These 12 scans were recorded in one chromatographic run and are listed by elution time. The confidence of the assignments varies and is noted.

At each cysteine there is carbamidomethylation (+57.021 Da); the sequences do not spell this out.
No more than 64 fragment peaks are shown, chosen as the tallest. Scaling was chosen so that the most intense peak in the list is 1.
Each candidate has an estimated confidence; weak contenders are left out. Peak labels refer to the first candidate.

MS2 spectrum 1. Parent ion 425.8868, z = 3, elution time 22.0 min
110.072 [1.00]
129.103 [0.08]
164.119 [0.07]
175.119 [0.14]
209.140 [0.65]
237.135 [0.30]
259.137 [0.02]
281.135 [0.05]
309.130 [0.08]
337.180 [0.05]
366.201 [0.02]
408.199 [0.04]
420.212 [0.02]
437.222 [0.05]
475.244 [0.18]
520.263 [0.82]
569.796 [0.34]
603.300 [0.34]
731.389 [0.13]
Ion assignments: imm H = 110.072, y1 = 175.119, a2 = 209.140, b2 = 237.135, internal-GGGH = 309.130, b7++ = 337.180, y5++ = 366.201, b5 = 408.199, p-NH3+++ = 420.212, y3 = 475.244, y9++ = 520.263, y10++ = 569.796, y4 = 603.300, y5 = 731.389
Hits:
  HVGGGHKQHYR, high, 99%

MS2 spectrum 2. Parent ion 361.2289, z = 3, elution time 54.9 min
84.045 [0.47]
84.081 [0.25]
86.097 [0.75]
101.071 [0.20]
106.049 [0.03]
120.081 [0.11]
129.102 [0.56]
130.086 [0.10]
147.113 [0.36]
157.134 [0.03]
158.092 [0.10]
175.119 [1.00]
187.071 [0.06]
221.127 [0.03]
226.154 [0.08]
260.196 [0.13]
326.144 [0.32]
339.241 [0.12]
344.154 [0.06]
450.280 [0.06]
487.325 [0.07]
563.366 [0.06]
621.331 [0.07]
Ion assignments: imm Q-NH3 = 84.045, imm K-NH3 = 84.081, imm L/I = 86.097, imm Q = 101.071, y1-H2O = 129.102, y1-NH3 = 130.086, y1 = 147.113, b2 = 226.154, y2 = 260.196, b3 = 339.241, y5 = 487.325
Hits:
  KPIQQGGLLK, high, 99%

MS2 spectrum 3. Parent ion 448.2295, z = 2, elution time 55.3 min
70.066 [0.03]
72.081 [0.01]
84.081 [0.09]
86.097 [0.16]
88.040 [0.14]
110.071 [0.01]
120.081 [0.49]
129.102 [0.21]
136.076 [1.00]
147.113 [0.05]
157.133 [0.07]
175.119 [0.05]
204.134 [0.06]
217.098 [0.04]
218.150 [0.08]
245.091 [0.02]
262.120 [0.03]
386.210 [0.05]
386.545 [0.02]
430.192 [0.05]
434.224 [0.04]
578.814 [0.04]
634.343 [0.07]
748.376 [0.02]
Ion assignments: imm K-NH3 = 84.081, imm L/I = 86.097, imm D = 88.040, imm F = 120.081, y1-H2O = 129.102, y1 = 147.113, y2 = 218.150, b2-NH3 = 245.091, b2 = 262.120, y4 = 434.224, y6 = 634.343, y7 = 748.376
Hits:
  FNSLTDAK, high, 99%

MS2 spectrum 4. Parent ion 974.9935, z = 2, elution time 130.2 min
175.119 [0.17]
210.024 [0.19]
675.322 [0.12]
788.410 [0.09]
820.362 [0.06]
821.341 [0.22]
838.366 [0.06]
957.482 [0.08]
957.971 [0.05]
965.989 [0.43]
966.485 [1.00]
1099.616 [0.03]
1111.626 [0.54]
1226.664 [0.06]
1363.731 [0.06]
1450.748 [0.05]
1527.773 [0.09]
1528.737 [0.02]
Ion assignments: y1 = 175.119, y5 = 675.322, y6 = 788.410, b7-H2O = 820.362, b7-NH3 = 821.341, b7 = 838.366, p-H2O++ = 965.989, p-NH3++ = 966.485, y9 = 1111.626, y10 = 1226.664, y11 = 1363.731, y12 = 1450.748
Hits:
  QLQESHDPLIITFHDR, fairly high, 90%

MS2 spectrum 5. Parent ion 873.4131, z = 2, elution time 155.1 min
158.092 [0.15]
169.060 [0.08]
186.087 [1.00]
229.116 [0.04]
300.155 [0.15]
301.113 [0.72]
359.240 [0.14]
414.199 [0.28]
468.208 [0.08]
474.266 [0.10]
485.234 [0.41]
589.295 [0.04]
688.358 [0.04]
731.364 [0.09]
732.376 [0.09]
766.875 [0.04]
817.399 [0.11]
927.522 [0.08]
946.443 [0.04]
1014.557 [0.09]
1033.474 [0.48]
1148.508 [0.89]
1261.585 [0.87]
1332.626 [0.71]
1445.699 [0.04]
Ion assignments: a2 = 158.092, b2-NH3 = 169.060, b2 = 186.087, internal-DL = 229.116, internal-ADL = 300.155, b3 = 301.113, y3 = 359.240, b4 = 414.199, b5-NH3 = 468.208, y4 = 474.266, b5 = 485.234, y5 = 589.295, y6 = 688.358, y7 = 817.399, y8 = 946.443, y9 = 1033.474, y10 = 1148.508, y11 = 1261.585, y12 = 1332.626, y13 = 1445.699
Hits:
  NADLALDSEEVDDLAR, fairly high, 95%

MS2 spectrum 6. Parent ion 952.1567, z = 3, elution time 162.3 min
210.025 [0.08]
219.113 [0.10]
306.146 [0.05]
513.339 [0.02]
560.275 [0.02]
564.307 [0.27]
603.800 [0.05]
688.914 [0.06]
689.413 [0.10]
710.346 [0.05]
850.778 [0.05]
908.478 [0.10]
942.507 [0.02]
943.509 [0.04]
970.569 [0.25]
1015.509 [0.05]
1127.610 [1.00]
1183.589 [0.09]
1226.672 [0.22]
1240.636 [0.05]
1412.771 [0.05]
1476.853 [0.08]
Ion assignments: b2 = 219.113, b3 = 306.146, y10++ = 564.307, internal-PLEQQN = 710.346, y10 = 1127.610, b11 = 1183.589, y11 = 1226.672, y13 = 1412.771
Hits:
  FASPLEQQNPATSASVVPMMVHVTGKK, low, 60%
  another sequence or form, low, 40%

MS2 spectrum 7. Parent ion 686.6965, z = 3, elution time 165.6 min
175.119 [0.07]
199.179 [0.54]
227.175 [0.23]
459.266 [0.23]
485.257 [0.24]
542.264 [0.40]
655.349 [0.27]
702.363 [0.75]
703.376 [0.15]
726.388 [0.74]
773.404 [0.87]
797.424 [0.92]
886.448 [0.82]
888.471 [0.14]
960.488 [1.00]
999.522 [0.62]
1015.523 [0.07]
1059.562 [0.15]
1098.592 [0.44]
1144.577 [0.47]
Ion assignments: y1 = 175.119, y4 = 542.264, y5 = 655.349, b14++ = 702.363, y6 = 726.388, y7 = 797.424, b9 = 886.448, y8 = 960.488, b10 = 999.522, y9 = 1059.562, b11 = 1098.592
Hits:
  GVLHTTGGYLVYAALTHER, fairly high, 90%

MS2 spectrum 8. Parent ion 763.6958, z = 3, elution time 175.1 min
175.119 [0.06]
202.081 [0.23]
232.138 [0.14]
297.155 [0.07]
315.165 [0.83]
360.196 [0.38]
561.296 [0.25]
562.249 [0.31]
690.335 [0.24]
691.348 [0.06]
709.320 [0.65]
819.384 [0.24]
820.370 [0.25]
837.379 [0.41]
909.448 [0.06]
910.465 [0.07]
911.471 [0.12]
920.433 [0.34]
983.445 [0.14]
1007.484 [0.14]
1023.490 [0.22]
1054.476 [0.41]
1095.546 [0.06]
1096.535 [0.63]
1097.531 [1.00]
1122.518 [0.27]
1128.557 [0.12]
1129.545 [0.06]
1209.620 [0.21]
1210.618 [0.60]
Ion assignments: y1 = 175.119, y2 = 232.138, y4 = 360.196, y6 = 562.249, y7 = 709.320, y8-H2O = 819.384, y8 = 837.379, b9 = 983.445, y10 = 1007.484, b10 = 1054.476, y11 = 1122.518
Hits:
  VIHACGMVDAIDGLQFSDGAGR, fairly high, 90%

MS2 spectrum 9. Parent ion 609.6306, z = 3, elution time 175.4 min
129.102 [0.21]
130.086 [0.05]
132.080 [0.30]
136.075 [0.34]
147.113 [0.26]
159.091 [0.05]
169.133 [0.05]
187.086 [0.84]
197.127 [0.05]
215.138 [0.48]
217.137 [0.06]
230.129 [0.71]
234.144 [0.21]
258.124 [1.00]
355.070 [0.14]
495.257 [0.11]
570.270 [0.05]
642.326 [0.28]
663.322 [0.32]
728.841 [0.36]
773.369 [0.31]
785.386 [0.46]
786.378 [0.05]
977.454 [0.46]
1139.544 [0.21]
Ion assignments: y1-H2O = 129.102, y1-NH3 = 130.086, y1 = 147.113, imm W = 159.091, y3++ = 197.127, a2 = 230.129, b2 = 258.124, y10++ = 570.270, y12++ = 663.322, y13++ = 728.841, y14++ = 785.386, y10 = 1139.544
Hits:
  AWLMSVGMDKDAEFVK, fairly high, 90%
Probably co-isolated: EIGFMFGQYK (2+, m/z 610.29): y4 = 495.257, y5 = 642.326, y6 = 773.369, y8 = 977.454

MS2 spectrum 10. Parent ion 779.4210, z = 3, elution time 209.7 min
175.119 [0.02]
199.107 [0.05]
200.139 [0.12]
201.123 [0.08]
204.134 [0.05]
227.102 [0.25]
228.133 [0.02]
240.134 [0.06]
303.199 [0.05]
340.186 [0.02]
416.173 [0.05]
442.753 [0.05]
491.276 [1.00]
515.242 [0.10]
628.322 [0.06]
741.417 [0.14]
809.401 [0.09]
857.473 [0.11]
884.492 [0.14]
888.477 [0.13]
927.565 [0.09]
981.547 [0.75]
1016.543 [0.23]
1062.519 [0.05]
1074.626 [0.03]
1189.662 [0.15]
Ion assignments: y1 = 175.119, internal-PE-CO = 199.107, internal-NI-CO = 200.139, internal-PE = 227.102, internal-NI = 228.133, internal-PEI = 340.186, b3 = 416.173, y8++ = 442.753, y9++ = 491.276, b4 = 515.242, b5 = 628.322, b6 = 741.417, y8 = 884.492, b7 = 888.477, y9 = 981.547, b8 = 1016.543
Hits:
  MFHVILFQPEIPPNTGNIIR, fairly high, 90%

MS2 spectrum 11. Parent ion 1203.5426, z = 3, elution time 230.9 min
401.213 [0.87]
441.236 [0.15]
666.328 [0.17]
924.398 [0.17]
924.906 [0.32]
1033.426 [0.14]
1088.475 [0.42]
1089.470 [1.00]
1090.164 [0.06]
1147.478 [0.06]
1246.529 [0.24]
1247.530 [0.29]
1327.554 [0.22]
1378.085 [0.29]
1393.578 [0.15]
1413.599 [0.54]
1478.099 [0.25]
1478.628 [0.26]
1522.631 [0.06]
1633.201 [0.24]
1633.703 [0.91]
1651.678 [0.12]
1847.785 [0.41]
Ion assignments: y3 = 401.213, y5 = 666.328, y15++ = 924.398, y15++ iso1 = 924.906, y18++ = 1089.470, y10 = 1246.529, y10 iso1 = 1247.530, y11 = 1393.578, y12 = 1522.631, y28++ = 1633.201, y28++ iso1 = 1633.703, y13 = 1651.678, y15 = 1847.785
Hits:
  VLMPTLEATCSLDLGCPVEEFSAFCDQHPER, fairly high, 90%

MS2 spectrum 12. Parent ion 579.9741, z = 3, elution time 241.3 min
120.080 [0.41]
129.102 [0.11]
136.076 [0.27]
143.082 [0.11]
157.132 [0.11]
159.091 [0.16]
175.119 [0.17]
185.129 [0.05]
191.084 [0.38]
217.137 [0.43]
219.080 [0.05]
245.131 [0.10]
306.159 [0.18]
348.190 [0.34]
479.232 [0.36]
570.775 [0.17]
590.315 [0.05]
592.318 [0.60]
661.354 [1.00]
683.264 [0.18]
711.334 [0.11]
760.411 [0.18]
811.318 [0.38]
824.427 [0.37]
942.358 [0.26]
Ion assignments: y1-H2O = 129.102, imm Y = 136.076, internal-AI-CO = 157.132, internal-AI = 185.129, a2 = 217.137, b2 = 245.131, internal-LYA = 348.190, b4 = 479.232, y5 = 590.315, b5 = 592.318, y6 = 661.354, y7 = 760.411
Hits:
  MLYAIIASDVANSLEK, fairly high, 90%

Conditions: The origin of the sample is Pseudomonas putida KT2440. Sample details: strain: PaW85 (KT2440 isogenic); material: whole cells; genotype: rluA deletion; medium: M9 glucose + casamino acids; time: mid-log phase. The protease used was trypsin. Instrument = LTQ Orbitrap XL.